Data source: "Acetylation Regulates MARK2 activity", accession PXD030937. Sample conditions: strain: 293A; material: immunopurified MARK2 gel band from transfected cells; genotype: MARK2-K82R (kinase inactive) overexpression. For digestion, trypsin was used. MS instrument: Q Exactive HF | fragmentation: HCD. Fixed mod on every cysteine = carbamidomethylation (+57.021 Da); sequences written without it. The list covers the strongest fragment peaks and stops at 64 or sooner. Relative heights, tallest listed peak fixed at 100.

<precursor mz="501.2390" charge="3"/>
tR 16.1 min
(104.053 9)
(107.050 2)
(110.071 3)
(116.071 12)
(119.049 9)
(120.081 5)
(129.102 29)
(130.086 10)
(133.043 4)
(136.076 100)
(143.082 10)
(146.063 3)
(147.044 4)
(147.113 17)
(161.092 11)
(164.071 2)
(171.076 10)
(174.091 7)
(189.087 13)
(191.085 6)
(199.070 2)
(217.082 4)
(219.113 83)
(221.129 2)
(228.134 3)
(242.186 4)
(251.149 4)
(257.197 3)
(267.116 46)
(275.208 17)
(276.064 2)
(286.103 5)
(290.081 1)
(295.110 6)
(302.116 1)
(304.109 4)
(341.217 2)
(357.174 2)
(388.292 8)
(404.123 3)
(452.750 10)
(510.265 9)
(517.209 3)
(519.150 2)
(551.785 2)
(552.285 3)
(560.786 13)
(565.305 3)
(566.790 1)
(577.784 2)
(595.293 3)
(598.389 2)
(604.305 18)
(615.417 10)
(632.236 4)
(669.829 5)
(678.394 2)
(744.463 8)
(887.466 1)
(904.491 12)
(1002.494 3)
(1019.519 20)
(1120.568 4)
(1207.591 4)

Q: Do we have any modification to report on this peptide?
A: None to report.

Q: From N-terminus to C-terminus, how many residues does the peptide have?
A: A total of 12 residues.

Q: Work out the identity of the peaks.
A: 147.113 (y(1) +K); 275.208 (y(2) +K); 388.292 (y(3) +L); 615.417 (y(5) +NL); 744.463 (y(6) +E); 904.491 (y(7) +C); 452.750 (y(7)^2); 1019.519 (y(8) +D); 510.265 (y(8)^2); 1120.568 (y(9) +T); 560.786 (y(9)^2); 1207.591 (y(10) +S); 604.305 (y(10)^2); 669.829 (y(11)^2 +M); 295.110 (b(2) +YM); 129.102 (y(1)-H2O); 130.086 (y(1)-NH3); 257.197 (y(2)-H2O); 598.389 (y(5)-NH3); 887.466 (y(7)-NH3); 1002.494 (y(8)-NH3); 551.785 (y(9)-H2O^2); 595.293 (y(10)-H2O^2); 267.116 (a(2)); 161.092 (internal ST-CO); 171.076 (internal ST-H2O); 189.087 (internal ST); 199.070 (internal TD-H2O); 217.082 (internal TD); 228.134 (internal NL); 242.186 (internal LK); 276.064 (internal DC); 290.081 (internal CE); 341.217 (internal NLL); 357.174 (internal ENL); 404.123 (internal CEN); 517.209 (internal CENL); 519.150 (internal DCEN); 104.053 (immonium M); 133.043 (immonium C(cam)); 136.076 (immonium Y); 552.285 (y(9)-H2O^2 iso1)

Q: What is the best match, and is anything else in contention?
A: YMSTDCENLLKK
Chance of being right: 0.99

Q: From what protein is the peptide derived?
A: Serine/threonine-protein kinase MARK1 (MARK1, Q9P0L2), residues 279 to 290 (shared; other genes: 1).

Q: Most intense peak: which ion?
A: m/z 136.076: immonium Y, the immonium ion of tyrosine.